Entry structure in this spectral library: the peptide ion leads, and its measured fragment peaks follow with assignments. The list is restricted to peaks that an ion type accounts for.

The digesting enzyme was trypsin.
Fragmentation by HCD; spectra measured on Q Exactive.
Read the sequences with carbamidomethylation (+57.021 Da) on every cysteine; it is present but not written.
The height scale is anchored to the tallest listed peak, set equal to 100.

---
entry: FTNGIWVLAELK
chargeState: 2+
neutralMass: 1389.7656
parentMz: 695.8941
mzs: [102.056, 120.082, 129.103, 130.087, 143.119, 147.114, 159.093, 171.114, 172.073, 201.088, 215.140, 216.099, 221.130, 231.114, 243.135, 249.125, 260.198, 273.120, 285.157, 314.172, 345.158, 371.230, 389.242, 402.179, 420.190, 460.279, 505.280, 515.263, 516.249, 533.275, 573.363, 613.350, 672.433, 687.387, 858.513, 971.598, 1028.618, 1142.664, 1243.714]
intensities: [3, 72, 11, 5, 4, 9, 8, 4, 8, 5, 4, 4, 40, 7, 6, 21, 8, 7, 18, 7, 5, 4, 6, 4, 21, 19, 15, 4, 4, 3, 22, 4, 28, 4, 100, 12, 22, 33, 6]
ann: ["imm(E)", "imm(F)", "y1-H2O", "y1-NH3", "int. GI-CO", "y1", "imm(W)", "int. GI", "int. NG", "int. AE", "int. EL-CO", "int. TN", "a2", "b2-H2O", "int. EL", "b2", "y2", "int. TNG", "int. NGI", "int. LAE", "b3-H2O", "y3-H2O", "y3", "b4-H2O", "b4", "y4", "a5", "b5-H2O", "b5-NH3", "b5", "y5", "y11-H2O 2+", "y6", "p-NH3 2+", "y7", "y8", "y9", "y10", "y11"]
Confidence: confident, 99%

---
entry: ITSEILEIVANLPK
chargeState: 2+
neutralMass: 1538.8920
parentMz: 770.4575
mzs: [129.103, 147.114, 171.077, 187.145, 189.088, 197.130, 215.140, 217.083, 226.156, 227.177, 243.135, 244.167, 284.162, 300.120, 302.172, 312.157, 318.131, 330.168, 356.219, 357.251, 398.242, 403.221, 413.205, 431.216, 443.252, 471.295, 516.306, 525.307, 526.289, 542.333, 544.301, 639.370, 641.403, 657.385, 754.487, 768.414, 786.429, 865.520, 883.529, 899.516, 996.613, 1109.699, 1238.743, 1296.748, 1325.775, 1426.824]
intensities: [3, 5, 4, 34, 5, 9, 33, 17, 7, 6, 9, 49, 17, 9, 4, 7, 17, 22, 7, 13, 4, 10, 25, 52, 6, 17, 14, 3, 19, 34, 27, 4, 41, 7, 40, 5, 12, 4, 71, 5, 100, 30, 12, 5, 39, 7]
ann: ["y1-H2O", "y1", "int. TS-H2O", "a2", "int. TS", "b2-H2O", "b2", "int. SE", "y2-H2O", "int. IL", "int. EI", "y2", "b3-H2O", "int. TSE-H2O", "b3", "int. SEI-H2O", "int. TSE", "int. SEI", "int. EIL", "y3", "int. IVAN", "a4", "b4-H2O", "b4", "int. SEIL", "y4", "a5", "y5-NH3", "b5-H2O", "y5", "b5", "b6-H2O", "y6", "b6", "y7", "b7-H2O", "b7", "y8-H2O", "y8", "b8", "y9", "y10", "y11", "b12", "y12", "y13"]
Confidence: confident, 99%